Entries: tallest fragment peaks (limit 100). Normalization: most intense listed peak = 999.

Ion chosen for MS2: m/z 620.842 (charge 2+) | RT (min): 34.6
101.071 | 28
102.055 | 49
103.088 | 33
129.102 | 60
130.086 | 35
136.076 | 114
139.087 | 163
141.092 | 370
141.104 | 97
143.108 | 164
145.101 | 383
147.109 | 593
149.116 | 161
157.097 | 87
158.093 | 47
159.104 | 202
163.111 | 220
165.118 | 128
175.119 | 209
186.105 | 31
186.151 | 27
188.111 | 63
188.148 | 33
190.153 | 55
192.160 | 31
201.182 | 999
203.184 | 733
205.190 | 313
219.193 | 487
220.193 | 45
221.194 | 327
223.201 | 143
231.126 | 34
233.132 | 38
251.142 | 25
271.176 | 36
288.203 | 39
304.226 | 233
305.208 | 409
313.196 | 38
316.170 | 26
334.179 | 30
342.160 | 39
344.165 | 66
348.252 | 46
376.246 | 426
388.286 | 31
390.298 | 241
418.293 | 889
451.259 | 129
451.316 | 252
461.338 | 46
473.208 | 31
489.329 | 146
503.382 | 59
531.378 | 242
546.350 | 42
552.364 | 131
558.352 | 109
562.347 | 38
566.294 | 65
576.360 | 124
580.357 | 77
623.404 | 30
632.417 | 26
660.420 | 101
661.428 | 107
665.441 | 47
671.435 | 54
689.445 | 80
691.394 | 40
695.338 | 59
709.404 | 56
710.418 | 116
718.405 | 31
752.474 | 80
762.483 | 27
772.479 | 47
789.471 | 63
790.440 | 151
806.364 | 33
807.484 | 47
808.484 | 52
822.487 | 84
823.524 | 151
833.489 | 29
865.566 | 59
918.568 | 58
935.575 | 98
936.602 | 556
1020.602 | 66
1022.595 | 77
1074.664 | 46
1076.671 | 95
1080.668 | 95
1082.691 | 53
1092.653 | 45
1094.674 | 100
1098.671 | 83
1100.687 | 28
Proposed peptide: (itraq8)-IQEDYLR
Conf.: high, 98%
Chemical formula: C48[13C]7H89N14[15N]O17; Calculated monoisotopic mass: 1239.6766 Da; Order not shown by the fragments: none
Annotation: 101.07 -> immonium Q, 102.06 -> immonium E, 136.08 -> immonium Y, 158.09 -> y1-NH3, 175.12 -> y1, 271.18 -> y2-NH3, 288.20 -> y2, 390.30 -> a1, 418.29 -> b1, 451.26 -> y3, 546.35 -> b2, 566.29 -> y4, 695.34 -> y5, 790.44 -> b4, 806.36 -> y6-NH3

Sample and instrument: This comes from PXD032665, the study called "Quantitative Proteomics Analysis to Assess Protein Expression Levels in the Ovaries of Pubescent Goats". Sample organism: Capra hircus. The sample: strain: Anhui white goat; material: ovary; itraq mix: prepubertal and pubertal ovaries. The enzyme used for digestion was trypsin. The instrument in this experiment was Q Exactive HF.